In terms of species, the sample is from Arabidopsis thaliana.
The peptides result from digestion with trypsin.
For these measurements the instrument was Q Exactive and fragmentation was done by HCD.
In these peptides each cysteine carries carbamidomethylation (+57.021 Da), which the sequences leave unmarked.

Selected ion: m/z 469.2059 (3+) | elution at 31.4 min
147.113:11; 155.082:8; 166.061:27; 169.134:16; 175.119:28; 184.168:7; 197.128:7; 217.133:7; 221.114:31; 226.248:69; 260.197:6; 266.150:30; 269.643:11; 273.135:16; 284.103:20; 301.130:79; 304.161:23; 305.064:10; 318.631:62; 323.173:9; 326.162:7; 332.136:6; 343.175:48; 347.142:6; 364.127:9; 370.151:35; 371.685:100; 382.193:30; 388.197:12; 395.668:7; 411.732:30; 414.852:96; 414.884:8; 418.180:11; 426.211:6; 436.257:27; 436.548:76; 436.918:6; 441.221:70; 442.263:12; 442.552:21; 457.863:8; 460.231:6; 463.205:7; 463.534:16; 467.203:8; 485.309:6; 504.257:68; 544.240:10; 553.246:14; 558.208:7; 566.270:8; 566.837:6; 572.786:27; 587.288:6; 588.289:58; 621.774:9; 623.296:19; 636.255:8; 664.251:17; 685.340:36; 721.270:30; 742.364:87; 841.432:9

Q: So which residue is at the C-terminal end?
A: Arginine [R].

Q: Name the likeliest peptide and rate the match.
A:
* YHS[+79.9663]PVGPFHER, 99%

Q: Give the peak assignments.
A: 175.119 = y1, 304.161 = y2, 441.221 = y3, 221.114 = y3^2+, 588.289 = y4, 685.340 = y5, 343.175 = y5^2+, 742.364 = y6, 371.685 = y6^2+, 841.432 = y7, 553.246 = y9^2+, 621.774 = y10^2+, 414.852 = y10^3+, 301.130 = b2, 664.251 = b5, 721.270 = b6, 504.257 = y9-H3PO4^2+, 544.240 = y9-H2O^2+, 572.786 = y10-H3PO4^2+, 370.151 = b3-H3PO4, 467.203 = b4-H3PO4, 566.270 = b5-H3PO4, 623.296 = b6-H3PO4, 273.135 = a2, 636.255 = a5, 436.548 = p-H3PO4^3+, 463.205 = p-H2O^3+, 463.534 = p-NH3^3+, 155.082 = internal-GP, 169.134 = internal-PV-CO, 197.128 = internal-PV, 305.064 = internal-HS[+79.9663], 364.127 = internal-S[+79.9663]PV